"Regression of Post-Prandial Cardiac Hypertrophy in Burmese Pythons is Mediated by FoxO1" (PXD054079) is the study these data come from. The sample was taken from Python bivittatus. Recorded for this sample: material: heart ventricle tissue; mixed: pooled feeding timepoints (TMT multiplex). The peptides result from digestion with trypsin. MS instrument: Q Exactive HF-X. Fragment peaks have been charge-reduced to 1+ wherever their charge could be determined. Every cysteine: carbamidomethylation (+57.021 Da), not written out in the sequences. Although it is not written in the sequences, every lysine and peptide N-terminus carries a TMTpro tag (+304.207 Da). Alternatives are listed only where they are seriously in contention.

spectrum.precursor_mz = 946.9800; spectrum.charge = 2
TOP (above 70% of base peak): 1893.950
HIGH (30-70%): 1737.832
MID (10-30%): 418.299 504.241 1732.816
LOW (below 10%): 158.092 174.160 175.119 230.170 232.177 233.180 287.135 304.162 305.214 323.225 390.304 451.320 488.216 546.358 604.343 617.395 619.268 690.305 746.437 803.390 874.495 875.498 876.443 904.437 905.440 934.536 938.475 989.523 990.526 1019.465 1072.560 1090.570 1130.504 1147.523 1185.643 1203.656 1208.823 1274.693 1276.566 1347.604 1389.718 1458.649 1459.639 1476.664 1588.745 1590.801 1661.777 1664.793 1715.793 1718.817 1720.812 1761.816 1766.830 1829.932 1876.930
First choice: LQAEQDTLADAEER (confidence 0.99)
Modifications: only the fixed ones
Mass error: +0.3 ppm
Matched intensity: 38%
Taxon: Python bivittatus
Observed mass: 1891.945 Da
Order not shown by the fragments: A11-E12
Annotation: y1 (175.119), y2 (304.162), y4 (504.241), y5 (619.268), y6 (690.305), y7 (803.390), y8 (904.437), y9 (1019.465), y10 (1147.523), y11 (1276.566), y12 (1347.604), b1 (418.299), b2 (546.358), b3 (617.395), b4 (746.437), b5 (874.495), b6 (989.523), b7 (1090.570), b8 (1203.656), b9 (1274.693), b10 (1389.718), y1-NH3 (158.092), y2-NH3 (287.135), y10-NH3 (1130.504), b7-H2O (1072.560), b8-H2O (1185.643), a1 (390.304), prec-NH3²⁺ (938.475), intact tag (305.214), b5+i (875.498), b6+i (990.526)